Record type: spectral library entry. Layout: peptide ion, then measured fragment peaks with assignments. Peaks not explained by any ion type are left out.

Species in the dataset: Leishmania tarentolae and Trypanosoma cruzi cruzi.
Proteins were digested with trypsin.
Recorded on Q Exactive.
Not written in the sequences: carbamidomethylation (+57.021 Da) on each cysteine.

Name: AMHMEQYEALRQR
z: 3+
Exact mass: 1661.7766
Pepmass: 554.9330
Ion m/z | int | annotation
136.076 | 117 | immonium Y
175.090 | 123 | a2
175.119 | 164 | y1
322.132 | 117 | b3-18
322.204 | 99 | y5^2+
340.143 | 219 | b3
487.575 | 193 | y11^3+
523.773 | 76 | y8-17^2+
532.292 | 97 | y8^2+
596.806 | 340 | y9^2+
626.372 | 71 | y5-17
662.327 | 859 | y10^2+
662.829 | 999 | y10^2+ isotope
722.353 | 74 | y11-17^2+
730.859 | 353 | y11^2+
755.406 | 94 | y6-17
796.383 | 46 | y12^2+
ID confidence: firm